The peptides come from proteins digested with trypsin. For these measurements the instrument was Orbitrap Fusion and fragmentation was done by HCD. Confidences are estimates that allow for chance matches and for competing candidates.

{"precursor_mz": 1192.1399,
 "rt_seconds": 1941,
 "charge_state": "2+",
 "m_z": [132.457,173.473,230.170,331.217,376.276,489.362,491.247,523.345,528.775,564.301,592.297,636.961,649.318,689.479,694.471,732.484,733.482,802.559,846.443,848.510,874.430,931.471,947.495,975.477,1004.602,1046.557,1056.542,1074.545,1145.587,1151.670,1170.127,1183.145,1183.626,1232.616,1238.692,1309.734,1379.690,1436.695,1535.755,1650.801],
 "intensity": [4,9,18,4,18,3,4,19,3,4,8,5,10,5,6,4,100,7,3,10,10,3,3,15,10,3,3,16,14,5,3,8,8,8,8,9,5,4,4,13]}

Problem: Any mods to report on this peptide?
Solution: Yep: a TMT 6/10/11-plex tag on the N-terminus, carbamidomethylation on C2 and a TMT 6/10/11-plex tag on K18.

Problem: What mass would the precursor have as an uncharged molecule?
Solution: 2382.265 Da, calculated as (m/z − 1.00728) × 2.

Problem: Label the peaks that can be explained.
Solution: y1 = 376.276, y2 = 523.345, y4 = 733.482, y5 = 848.510, y7 = 1004.602, y8 = 1151.670, y9 = 1238.692, y10 = 1309.734, b1 = 331.217, b2 = 491.247, b3 = 592.297, b4 = 649.318, b6 = 874.430, b7 = 975.477, b8 = 1074.545, b9 = 1145.587, b10 = 1232.616, b11 = 1379.690, b12 = 1436.695, b14 = 1650.801, b8-H2O = 1056.542, a3 = 564.301, a8 = 1046.557, parent-H2O²⁺ = 1183.145, parent-NH3²⁺ = 1183.626, whole tag = 230.170

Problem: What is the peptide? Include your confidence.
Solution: [TMT6plex]-TC[Carbamidomethyl]TGPQTVASFGVDPIFK[TMT6plex]
Estimated confidence: 0.99
Alternative assignments: none